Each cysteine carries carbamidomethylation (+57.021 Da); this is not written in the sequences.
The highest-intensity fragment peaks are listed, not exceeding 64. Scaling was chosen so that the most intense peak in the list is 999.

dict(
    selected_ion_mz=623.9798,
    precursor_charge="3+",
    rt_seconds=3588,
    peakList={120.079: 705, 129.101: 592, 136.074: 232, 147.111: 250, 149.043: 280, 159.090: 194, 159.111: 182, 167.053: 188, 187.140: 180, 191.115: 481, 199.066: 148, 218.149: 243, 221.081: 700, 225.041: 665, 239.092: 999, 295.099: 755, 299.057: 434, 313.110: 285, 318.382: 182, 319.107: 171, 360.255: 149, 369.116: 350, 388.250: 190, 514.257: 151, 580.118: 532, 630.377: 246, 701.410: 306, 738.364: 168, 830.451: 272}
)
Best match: AFEKFDNTSEALEAVAK (fairly high, 90%)
Modifications: none; Elemental formula: C83H128N20O29; Error: +1.0 ppm; Matched intensity: 34%; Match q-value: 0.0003; Protein match: Probable nucleolar protein 5-2 (NOP5-2, Q9MAB3); Observed mass: 1868.918 Da
Peaks accounted for: {"Imm-F": 120.079, "y1-18": 129.101, "y1": 147.111, "y3(2+)": 159.111, "a2": 191.115, "y2": 218.149, "y4": 388.250, "y6": 630.377, "y7": 701.410, "y8": 830.451}

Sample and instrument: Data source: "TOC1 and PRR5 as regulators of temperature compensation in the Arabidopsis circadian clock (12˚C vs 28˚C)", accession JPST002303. Sample from Arabidopsis thaliana. The digest was prepared with trypsin. Precursors were fragmented using HCD; instrument: Orbitrap Exploris 480.